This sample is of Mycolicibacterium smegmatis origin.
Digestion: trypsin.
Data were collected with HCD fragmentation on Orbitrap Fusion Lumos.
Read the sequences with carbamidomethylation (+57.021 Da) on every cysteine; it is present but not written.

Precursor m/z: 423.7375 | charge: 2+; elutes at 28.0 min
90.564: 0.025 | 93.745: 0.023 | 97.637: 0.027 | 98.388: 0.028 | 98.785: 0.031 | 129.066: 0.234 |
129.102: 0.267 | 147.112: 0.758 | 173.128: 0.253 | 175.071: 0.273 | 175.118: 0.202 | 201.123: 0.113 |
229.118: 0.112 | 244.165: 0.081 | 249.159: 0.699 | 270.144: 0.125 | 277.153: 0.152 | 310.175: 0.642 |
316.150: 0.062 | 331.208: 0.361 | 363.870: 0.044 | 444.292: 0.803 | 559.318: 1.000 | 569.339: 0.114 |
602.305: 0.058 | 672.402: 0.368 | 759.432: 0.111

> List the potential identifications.
SSLDLGVR
Estimated confidence: 99%
Lower-ranked matches: -

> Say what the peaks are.
559.318 [y5]; 444.292 [y4]; 672.402 [y6]; 331.208 [y3]; 175.071 [b2]; 173.128 [int SL-CO]; 175.118 [y1]; 270.144 [b3-H2O]; 201.123 [int SL]; 229.118 [int LD]; 759.432 [y7]; 316.150 [int SLD]

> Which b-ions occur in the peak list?
b2.

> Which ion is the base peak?
Identity of m/z 559.318: y5 - the last 5 residues (DLGVR), charge 1+.

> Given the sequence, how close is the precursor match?
m/z (calc) = 423.7376; error = -0.3 ppm.

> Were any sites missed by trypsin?
Zero.